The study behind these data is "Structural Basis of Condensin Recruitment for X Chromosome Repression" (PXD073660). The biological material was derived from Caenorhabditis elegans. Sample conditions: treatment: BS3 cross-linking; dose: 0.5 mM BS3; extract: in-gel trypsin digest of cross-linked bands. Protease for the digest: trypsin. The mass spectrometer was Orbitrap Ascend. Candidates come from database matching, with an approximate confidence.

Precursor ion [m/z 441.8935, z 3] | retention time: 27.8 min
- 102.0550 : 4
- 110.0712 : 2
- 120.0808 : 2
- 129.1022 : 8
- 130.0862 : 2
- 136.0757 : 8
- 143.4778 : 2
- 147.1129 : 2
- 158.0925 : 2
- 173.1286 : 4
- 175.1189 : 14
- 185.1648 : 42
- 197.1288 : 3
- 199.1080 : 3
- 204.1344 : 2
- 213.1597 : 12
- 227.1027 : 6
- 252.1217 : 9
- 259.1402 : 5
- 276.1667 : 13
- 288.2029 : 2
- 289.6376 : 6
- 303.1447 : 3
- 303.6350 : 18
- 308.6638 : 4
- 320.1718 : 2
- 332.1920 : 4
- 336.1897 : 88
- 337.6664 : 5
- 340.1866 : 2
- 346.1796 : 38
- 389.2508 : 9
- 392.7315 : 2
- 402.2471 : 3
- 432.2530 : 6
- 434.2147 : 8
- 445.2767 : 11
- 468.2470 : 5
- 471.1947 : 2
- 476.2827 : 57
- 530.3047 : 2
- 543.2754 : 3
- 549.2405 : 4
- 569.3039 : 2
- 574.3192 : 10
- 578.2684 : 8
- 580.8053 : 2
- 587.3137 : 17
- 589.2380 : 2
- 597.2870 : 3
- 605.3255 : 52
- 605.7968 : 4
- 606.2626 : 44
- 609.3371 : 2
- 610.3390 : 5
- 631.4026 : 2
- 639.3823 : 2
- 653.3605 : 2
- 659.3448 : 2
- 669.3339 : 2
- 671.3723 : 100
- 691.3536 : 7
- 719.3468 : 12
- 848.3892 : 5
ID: YRND(+57.02)LESLTR
How sure: fairly confident
Modifications: carbamidomethylation on D4
Chemical formula: C55H90N18O20
Precursor error: +0.6 ppm
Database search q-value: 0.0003
From protein: Mitotic chromosome and X-chromosome-associated protein mix-1 (mix-1, Q09591)
Position in protein: 375-384
Organism: Caenorhabditis elegans
Peak annotations: imm. E = 102.0550, imm. Y = 136.0757, y1-17 = 158.0925, y1 = 175.1189, y2-17 = 259.1402, y2 = 276.1667, b2-17 = 303.1447, b4^2 = 303.6350, b2 = 320.1718, y3 = 389.2508, b3 = 434.2147, y4 = 476.2827, a4 = 578.2684, y9^2 = 580.8053, y5-18 = 587.3137, b4-17 = 589.2380, y5 = 605.3255, b4 = 606.2626, a5 = 691.3536, b5 = 719.3468, b6 = 848.3892